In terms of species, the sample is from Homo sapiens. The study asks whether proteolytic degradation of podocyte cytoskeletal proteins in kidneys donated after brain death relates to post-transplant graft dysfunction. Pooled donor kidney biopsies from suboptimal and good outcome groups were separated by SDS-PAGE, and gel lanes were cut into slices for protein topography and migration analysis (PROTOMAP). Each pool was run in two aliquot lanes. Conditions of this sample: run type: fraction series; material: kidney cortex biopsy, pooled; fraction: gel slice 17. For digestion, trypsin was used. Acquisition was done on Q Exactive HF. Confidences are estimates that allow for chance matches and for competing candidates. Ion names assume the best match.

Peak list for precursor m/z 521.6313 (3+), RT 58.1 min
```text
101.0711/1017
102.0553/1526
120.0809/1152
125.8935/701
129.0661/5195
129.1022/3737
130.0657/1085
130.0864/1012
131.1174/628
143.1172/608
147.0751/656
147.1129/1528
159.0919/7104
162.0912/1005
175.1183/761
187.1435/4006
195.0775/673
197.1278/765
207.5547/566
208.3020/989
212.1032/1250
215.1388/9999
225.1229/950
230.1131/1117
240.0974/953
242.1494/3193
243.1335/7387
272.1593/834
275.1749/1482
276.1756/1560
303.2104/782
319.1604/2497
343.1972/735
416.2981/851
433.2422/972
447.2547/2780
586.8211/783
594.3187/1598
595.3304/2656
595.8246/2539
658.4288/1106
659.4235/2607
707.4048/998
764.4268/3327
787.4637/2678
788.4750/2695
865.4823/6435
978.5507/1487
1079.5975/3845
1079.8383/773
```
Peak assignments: y1 +K = 147.1129, y3 +GD = 319.1604, y4 +K = 447.2547, y5 +F = 594.3187, y6 +L = 707.4048, y7 +G = 764.4268, y8 +T = 865.4823, y8 2+ = 433.2422, y9 +L = 978.5507, y10 +T = 1079.5975, b2 +IE = 243.1335, y1-H2O = 129.1022, y1-NH3 = 130.0864, y11-H2O 2+ = 595.3304, y11-NH3 2+ = 595.8246, b2-H2O = 225.1229, a2 = 215.1388, QT-H2O internal = 212.1032, QT internal = 230.1131, IQ internal = 242.1494, LTG internal = 272.1593, IQT internal = 343.1972, imm. Q = 101.0711, imm. E = 102.0553, imm. F = 120.0809
Matches: {"IEIQTLTGLFKGDK": "99%"}
Calculated mass: 1561.8716 Da
Intensity explained: 61%
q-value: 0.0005
Protein: Caspase-6 (CASP6, P55212)
Protein positions: 134-147
Taxon: Homo sapiens
Measured neutral mass: 1561.872 Da
Order not fixed by the main ion series: I1-E2, I3-Q4, G12-D13